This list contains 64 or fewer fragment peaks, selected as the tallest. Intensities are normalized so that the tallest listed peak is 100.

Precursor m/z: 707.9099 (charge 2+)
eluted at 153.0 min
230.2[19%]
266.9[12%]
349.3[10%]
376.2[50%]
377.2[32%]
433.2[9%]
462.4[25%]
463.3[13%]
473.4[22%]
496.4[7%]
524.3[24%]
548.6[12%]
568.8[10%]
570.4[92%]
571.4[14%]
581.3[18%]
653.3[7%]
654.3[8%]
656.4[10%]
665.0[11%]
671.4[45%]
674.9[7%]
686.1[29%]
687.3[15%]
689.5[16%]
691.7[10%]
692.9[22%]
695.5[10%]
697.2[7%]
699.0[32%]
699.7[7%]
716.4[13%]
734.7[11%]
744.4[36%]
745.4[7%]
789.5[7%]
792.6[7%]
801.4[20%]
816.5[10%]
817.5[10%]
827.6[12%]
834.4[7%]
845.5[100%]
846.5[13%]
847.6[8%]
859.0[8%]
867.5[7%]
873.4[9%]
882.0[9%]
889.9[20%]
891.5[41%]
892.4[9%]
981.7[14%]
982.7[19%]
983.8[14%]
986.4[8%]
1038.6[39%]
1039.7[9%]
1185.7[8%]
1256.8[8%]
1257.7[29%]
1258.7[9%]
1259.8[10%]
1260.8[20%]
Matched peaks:
376.2 y1
473.4 y2
570.4 y3
671.4 y4
834.4 y5
891.5 y6
1038.6 y7
524.3 b2
581.3 b3
744.4 b4
845.5 b5
653.3 y4-H2O
654.3 y4-NH3
816.5 y5-H2O
349.3 a1
496.4 a2
699.0 p-H2O++
571.4 y3 isotope
745.4 b4 isotope
846.5 b5 isotope
892.4 y6 isotope
Sequences that fit:
#1 [TMT6plex]-FFGYTPPK[TMT6plex], 99%
PTMs: a TMT 6/10/11-plex tag on the N-terminus and a TMT 6/10/11-plex tag on K8
Calculated monoisotopic mass: 1413.8062 Da
Error: -0.7 ppm
Cleavages seen: 7 of 7
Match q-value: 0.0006
Protein match: Histidine-rich glycoprotein (Hrg, Q9ESB3)
Position in protein: 518-525
Organism: Mus musculus
Order not shown by the fragments: none

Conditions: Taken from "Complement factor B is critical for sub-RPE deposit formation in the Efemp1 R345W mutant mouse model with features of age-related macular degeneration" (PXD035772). Sample origin: Mus musculus. For digestion, trypsin was used. Spectra were acquired by CID fragmentation; the instrument was Orbitrap Fusion Lumos. Fragment tolerance: 0.5 m/z.